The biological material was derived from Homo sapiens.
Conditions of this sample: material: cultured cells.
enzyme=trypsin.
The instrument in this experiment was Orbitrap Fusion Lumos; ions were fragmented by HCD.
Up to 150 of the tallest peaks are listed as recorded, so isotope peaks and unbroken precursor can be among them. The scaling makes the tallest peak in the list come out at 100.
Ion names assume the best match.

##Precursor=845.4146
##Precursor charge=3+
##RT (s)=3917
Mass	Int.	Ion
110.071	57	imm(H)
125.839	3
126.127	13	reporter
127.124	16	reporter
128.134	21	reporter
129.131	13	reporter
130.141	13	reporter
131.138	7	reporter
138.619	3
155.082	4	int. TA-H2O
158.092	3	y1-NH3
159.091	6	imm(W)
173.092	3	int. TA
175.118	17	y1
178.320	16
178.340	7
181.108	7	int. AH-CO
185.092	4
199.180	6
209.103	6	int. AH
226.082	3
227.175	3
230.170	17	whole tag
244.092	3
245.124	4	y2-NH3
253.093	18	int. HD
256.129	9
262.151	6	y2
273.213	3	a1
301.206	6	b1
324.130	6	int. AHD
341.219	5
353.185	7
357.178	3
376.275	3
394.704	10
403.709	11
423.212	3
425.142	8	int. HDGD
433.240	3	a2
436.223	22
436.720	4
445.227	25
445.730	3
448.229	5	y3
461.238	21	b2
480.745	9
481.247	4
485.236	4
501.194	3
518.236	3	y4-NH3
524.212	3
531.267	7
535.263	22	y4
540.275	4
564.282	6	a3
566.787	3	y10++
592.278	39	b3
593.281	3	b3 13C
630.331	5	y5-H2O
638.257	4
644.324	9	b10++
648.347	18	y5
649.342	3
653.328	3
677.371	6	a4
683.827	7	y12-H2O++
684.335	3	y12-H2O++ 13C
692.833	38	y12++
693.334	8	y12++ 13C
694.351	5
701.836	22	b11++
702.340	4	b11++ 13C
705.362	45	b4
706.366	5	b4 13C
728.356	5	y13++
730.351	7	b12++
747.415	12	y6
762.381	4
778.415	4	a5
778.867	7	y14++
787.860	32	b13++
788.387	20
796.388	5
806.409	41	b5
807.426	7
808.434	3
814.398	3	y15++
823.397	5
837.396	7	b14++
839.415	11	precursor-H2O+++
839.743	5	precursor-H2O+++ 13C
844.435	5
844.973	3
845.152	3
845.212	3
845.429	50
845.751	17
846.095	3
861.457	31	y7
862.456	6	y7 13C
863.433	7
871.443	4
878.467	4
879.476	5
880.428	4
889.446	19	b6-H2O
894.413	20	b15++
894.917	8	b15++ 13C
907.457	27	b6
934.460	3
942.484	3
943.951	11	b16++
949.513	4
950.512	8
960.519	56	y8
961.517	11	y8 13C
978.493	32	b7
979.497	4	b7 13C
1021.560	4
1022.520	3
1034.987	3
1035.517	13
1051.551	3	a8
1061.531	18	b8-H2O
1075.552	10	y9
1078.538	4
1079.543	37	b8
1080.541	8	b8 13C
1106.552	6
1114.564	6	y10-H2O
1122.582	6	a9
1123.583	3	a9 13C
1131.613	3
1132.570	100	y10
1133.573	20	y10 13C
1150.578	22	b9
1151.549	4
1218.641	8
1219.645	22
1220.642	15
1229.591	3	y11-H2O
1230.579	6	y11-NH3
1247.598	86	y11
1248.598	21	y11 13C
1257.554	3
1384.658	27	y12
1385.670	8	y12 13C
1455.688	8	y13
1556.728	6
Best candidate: [TMT6plex]-AC[Carbamidomethyl]MLTTATAHDGDVNVISWSR 99%
PTMs: a TMT 6/10/11-plex tag on the N-terminus and carbamidomethylation on C2
Elemental formula: C104[13C]4H173N30[15N]O35S2
Calculated mass: 2533.2256 Da
Precursor error: -1.4 ppm
Protein: Glutamate-rich WD repeat-containing protein 1 (GRWD1, Q9BQ67)
Position in protein: 298-318
Species: Homo sapiens
Neutral mass: 2533.222 Da